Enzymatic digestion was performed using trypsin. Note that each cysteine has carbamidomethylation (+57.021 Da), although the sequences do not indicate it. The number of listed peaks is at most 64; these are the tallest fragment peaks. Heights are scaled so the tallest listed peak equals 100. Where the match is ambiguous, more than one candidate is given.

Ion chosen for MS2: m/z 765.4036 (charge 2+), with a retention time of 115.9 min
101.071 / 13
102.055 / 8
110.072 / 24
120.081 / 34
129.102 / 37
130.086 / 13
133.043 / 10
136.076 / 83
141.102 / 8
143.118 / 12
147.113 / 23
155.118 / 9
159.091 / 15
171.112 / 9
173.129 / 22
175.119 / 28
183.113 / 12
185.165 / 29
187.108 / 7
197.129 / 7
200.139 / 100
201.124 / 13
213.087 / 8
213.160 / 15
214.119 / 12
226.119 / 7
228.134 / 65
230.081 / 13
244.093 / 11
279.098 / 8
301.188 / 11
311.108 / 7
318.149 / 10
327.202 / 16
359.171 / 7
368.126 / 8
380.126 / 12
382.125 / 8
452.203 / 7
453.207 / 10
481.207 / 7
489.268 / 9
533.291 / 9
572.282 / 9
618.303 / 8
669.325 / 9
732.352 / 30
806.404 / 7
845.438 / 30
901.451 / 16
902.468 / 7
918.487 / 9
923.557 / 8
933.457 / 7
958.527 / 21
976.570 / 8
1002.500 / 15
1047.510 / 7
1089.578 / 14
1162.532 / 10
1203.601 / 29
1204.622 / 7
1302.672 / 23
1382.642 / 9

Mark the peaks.
* 147.113 = y1
* 489.268 = y4
* 618.303 = y5
* 732.352 = y6
* 845.438 = y7
* 958.527 = y8
* 1203.601 = y10
* 1302.672 = y11
* 228.134 = b2
* 327.202 = b3
* 572.282 = b5
* 129.102 = y1-H2O
* 130.086 = y1-NH3
* 200.139 = a2
* 102.055 = Imm-E

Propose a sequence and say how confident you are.
NIVNMLINENEVK [0.99]

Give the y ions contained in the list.
y1, y4, y5, y6, y7, y8, y10 and y11.